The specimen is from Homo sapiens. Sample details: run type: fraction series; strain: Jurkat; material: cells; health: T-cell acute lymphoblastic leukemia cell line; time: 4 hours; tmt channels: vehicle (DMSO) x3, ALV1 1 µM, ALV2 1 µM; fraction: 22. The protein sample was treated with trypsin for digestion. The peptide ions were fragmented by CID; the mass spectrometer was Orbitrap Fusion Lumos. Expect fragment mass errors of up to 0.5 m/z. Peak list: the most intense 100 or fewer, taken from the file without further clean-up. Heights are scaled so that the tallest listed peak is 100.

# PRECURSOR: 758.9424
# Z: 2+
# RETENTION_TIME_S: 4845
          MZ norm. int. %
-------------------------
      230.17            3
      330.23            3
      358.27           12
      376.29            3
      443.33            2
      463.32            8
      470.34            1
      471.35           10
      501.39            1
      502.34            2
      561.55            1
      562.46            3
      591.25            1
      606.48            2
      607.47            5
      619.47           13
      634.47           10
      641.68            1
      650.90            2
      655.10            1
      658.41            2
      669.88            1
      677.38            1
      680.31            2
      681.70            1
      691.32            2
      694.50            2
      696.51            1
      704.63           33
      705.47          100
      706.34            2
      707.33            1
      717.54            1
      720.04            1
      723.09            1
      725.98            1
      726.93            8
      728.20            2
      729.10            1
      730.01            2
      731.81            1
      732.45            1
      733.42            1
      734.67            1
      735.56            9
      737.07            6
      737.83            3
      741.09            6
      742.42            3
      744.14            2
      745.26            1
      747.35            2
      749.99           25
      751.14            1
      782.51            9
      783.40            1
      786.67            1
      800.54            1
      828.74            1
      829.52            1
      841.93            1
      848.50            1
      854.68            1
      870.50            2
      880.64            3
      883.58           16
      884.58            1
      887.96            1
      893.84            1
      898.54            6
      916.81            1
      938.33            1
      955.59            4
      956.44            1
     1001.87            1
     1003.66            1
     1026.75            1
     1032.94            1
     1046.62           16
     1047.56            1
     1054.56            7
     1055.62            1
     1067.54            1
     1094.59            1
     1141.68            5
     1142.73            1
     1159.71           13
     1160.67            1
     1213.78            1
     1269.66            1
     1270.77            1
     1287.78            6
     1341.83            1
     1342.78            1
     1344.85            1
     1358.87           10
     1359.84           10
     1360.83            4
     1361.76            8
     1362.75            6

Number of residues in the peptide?
Residues: 9.

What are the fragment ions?
y1 +K(+229.16) 376.29, y2 +S 463.32, y3 +V 562.46, y4 +G 619.47, y5 +Y 782.51, y6 +T 883.58, y7 +Y 1046.62, y8 +L 1159.71, b1 +(+229.16)-Q 358.27, b2 +L 471.35, b3 +Y 634.47, b4 +T 735.56, b5 +Y 898.54, b6 +G 955.59, b7 +V 1054.56, b5-18 880.64, a1 330.23, a2 443.33, prec-18^2+ 749.99, y5 M+1 783.40, y6 M+1 884.58, b6 M+1 956.44, y7 M+1 1047.56, b7 M+1 1055.62, y8 M+1 1160.67

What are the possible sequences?
(+229.16)-QLYTYGVSK(+229.16)
Certainty: confident

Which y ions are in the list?
y1, y2, y3, y4, y5, y6, y7 and y8.